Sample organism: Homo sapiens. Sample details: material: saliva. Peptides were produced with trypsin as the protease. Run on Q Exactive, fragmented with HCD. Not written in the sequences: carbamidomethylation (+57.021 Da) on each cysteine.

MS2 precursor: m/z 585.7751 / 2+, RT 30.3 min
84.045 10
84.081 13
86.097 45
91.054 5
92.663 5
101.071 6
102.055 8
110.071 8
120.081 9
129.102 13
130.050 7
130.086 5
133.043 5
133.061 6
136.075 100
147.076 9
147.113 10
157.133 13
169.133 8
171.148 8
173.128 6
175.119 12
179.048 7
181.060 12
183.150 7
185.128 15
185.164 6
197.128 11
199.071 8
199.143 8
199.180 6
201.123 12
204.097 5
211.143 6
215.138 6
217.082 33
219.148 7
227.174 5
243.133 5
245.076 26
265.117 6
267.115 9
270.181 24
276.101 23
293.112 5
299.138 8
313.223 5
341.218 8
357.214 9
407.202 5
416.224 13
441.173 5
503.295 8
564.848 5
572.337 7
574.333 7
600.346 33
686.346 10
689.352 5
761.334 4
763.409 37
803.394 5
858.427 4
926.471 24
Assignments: 147.076 (y1) | 357.214 (y3) | 600.346 (y5) | 763.409 (y6) | 926.471 (y7) | 245.076 (b2) | 130.050 (y1-NH3) | 243.133 (y2-NH3) | 217.082 (a2) | 183.150 (internal-PL-CO) | 211.143 (internal-PL) | 265.117 (internal-EY-CO) | 293.112 (internal-EY) | 407.202 (internal-YSR) | 84.045 (imm(E-H2O)) | 86.097 (imm(L/I)) | 101.071 (imm(Q)) | 102.055 (imm(E)) | 136.075 (imm(Y))
Match: DEYYSRPLQ
Est. probability: 0.98
Competing matches: nothing close
Modified residues: none | Calculated mass: 1169.5353 Da | Error: +0.3 ppm | Share of listed intensity explained: 50% | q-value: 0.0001 | Protein: Cystatin-D (CST5, P28325) | Residues: 62-70 | Taxon: Homo sapiens | Specificity: one end was not made by the enzyme | Order not fixed by the main ion series: D1-E2, S5-R6, P7-L8